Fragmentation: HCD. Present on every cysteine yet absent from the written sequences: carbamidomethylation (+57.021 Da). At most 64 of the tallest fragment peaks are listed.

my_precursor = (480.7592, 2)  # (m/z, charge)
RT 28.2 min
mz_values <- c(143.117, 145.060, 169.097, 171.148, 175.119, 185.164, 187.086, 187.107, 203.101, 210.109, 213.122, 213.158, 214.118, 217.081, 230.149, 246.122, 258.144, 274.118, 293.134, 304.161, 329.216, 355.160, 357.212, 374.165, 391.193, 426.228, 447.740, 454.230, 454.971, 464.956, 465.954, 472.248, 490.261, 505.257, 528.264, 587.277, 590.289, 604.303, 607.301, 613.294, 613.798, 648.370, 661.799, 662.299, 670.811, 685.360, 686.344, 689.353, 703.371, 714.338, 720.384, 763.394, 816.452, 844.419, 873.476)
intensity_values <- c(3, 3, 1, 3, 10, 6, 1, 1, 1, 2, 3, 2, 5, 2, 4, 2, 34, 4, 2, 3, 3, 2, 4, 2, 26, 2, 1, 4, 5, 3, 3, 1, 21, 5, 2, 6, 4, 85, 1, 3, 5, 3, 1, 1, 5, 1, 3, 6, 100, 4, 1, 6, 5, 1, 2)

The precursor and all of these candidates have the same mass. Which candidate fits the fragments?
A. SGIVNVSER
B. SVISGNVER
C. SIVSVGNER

(A)

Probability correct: 99%
Identified fragments:
* 703.371 = y(6)
* 604.303 = y(5)
* 258.144 = b(3)
* 391.193 = y(3)
* 490.261 = y(4)
* 175.119 = y(1)
* 185.164 = IV-CO internal
* 587.277 = y(5)-NH3
* 816.452 = y(7)
* 214.118 = VN internal
* 454.230 = b(5)-NH3
* 230.149 = a(3)
* 357.212 = b(4)
* 145.060 = b(2)
* 686.344 = y(6)-NH3
* 329.216 = a(4)
* 304.161 = y(2)
* 213.158 = IV internal
* 873.476 = y(8)
* 217.081 = SE internal
* 374.165 = y(3)-NH3
* 169.097 = VS-H2O internal
* 187.107 = VS internal
* 685.360 = y(6)-H2O
* 472.248 = p-NH3++